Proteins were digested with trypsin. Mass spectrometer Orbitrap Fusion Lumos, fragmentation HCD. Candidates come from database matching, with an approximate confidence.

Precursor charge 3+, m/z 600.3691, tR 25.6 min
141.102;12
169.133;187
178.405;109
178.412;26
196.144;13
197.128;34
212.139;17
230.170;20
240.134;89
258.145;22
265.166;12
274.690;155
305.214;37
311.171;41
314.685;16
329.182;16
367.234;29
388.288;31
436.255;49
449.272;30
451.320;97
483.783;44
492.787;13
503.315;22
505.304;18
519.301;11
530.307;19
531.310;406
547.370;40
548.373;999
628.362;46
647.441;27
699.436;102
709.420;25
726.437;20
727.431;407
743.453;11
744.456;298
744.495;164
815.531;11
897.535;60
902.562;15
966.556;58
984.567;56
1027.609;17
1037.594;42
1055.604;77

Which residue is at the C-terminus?
Lysine, symbol K.

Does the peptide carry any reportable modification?
Yes, the peptide has acetylation on the N-terminus, a TMTpro tag on K5 and a TMTpro tag on K11.

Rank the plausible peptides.
[+42.0106]-PEPVK[+304.2071]SAPVPK[+304.2071] (prob. 99%)

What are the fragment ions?
  548.373 y2
  169.133 int. PV-CO
  744.495 y4
  274.690 y2(2+)
  451.320 y1
  1055.604 b7
  897.535 b5
  966.556 b6-H2O
  984.567 b6
  483.783 b6-H2O(2+)
  1037.594 b7-H2O
  305.214 whole tag
  197.128 int. PV
  449.272 b5(2+)
  647.441 y3
  1027.609 a7
  902.562 y6
  492.787 b6(2+)
  519.301 b7-H2O(2+)
  815.531 y5

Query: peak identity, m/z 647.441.
The peak at m/z 647.441 comes from y3, that is, the last 3 residues (VPK), charge 1+.

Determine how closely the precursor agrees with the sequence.
The theoretical value, m/z 600.3689, yields a relative error of +0.3 ppm.

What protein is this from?
Histone H2B type 1-M (H2BC14, Q99879), residues 2 to 12.

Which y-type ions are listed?
y1, y2, y3, y4, y5 and y6.